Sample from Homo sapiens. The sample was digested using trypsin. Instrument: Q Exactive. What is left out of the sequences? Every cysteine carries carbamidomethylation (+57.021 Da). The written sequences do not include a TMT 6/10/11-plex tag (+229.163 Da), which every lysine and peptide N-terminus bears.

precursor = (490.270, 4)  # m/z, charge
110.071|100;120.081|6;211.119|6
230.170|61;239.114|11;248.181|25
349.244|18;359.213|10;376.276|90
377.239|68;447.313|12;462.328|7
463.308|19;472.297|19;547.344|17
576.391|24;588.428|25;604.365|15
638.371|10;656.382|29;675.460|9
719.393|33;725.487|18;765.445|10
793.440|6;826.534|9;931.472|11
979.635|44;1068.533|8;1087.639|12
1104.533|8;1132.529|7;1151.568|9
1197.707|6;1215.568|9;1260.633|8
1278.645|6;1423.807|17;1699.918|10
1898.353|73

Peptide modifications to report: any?
Yes. Reportable: oxidation on M6.

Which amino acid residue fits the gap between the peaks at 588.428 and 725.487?
Here the gap is 137.059, a match for histidine (H) with its residue mass of 137.059.

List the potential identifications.
FLGGDM(ox)EHTHLVK (0.99)

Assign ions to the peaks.
376.276: y1 | 588.428: y3 | 725.487: y4 | 826.534: y5 | 377.239: b1 | 547.344: b3 | 604.365: b4 | 719.393: b5 | 1132.529: b8 | 931.472: b7-CH4SO | 1068.533: b8-CH4SO | 1215.568: b9-H2O | 349.244: a1 | 462.328: a2 | 1104.533: a8 | 211.119: internal-HT-CO | 239.114: internal-HT | 110.071: Imm-H | 120.081: Imm-F | 230.170: whole tag

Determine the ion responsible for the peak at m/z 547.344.
What appears at m/z 547.344 is b3, namely the first 3 residues (FLG), charge 1+.

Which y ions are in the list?
y1, y3, y4 and y5.

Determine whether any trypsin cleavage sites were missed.
The peptide contains none.

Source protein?
Protein Red (IK, Q13123), residues 152 to 164.